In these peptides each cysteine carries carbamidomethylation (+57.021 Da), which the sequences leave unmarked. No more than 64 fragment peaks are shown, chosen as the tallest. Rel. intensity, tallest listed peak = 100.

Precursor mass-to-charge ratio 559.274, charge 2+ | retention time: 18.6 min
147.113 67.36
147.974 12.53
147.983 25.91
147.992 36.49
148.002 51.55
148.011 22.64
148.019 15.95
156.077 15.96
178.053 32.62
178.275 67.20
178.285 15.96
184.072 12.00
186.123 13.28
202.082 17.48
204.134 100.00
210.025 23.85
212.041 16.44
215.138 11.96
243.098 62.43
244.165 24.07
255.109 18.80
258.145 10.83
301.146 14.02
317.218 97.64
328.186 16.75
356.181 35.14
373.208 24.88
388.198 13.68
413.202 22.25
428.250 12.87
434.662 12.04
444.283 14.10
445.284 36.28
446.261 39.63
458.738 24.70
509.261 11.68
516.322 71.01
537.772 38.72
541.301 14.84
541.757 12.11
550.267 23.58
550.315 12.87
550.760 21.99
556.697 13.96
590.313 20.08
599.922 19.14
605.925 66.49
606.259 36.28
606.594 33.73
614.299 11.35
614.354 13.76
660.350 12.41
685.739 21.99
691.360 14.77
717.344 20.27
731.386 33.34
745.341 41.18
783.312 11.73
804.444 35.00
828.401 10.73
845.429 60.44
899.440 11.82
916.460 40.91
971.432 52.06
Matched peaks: 147.113 y1, 373.208 y3, 660.350 y5, 731.386 y6, 845.429 y7, 916.460 y8, 458.738 y8++, 509.261 y9++, 202.082 b2, 614.299 b6, 745.341 b7, 971.432 b9, 258.145 y2-H2O, 356.181 y3-NH3, 828.401 y7-NH3, 899.440 y8-NH3, 184.072 b2-H2O, 255.109 b3-H2O, 717.344 a7, 550.267 p-H2O++, 550.760 p-NH3++
Candidate peptides:
#1 [+43.0058]-GTANARMPEK: 80%
Precursor neutral mass: 1116.533 Da

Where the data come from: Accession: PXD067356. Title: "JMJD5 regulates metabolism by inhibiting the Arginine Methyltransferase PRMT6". Organisms in this study: Homo sapiens and Mus musculus. Recorded for this sample: genotype: JMJD5 catalytically dead mutant. The digest was prepared with trypsin. Mass spectrometer: Orbitrap Fusion Lumos. Fragmentation method: HCD.